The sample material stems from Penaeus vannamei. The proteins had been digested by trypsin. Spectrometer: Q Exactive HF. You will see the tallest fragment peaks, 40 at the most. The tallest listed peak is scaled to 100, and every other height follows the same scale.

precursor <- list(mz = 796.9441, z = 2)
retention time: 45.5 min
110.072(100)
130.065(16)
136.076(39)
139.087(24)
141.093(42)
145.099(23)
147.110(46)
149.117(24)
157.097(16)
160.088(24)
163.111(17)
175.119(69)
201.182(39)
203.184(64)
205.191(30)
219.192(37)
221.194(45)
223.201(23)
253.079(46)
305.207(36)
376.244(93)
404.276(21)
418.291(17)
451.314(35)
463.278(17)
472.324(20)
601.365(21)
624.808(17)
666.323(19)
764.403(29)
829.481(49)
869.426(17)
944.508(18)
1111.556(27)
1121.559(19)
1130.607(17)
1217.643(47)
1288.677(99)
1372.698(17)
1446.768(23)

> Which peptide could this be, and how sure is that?
[iTRAQ8plex]-ASSVDVEELIAR
Match confidence: 99%

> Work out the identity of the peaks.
[(175.12, "y1"), (376.24, "b1"), (463.28, "b2"), (472.32, "y4"), (601.37, "y5"), (764.40, "b5"), (829.48, "y7"), (944.51, "y8"), (1121.56, "b8"), (1130.61, "y10"), (1217.64, "y11")]

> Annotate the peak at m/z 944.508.
Peak at m/z 944.508, assigned y8: the last 8 residues (DVEELIAR), charge 1+.

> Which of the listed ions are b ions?
b1, b2, b5 and b8.

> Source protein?
Putative mucin-5AC (C7M84_005233, A0A423TI79), residues 269 to 280.

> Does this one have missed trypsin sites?
Zero.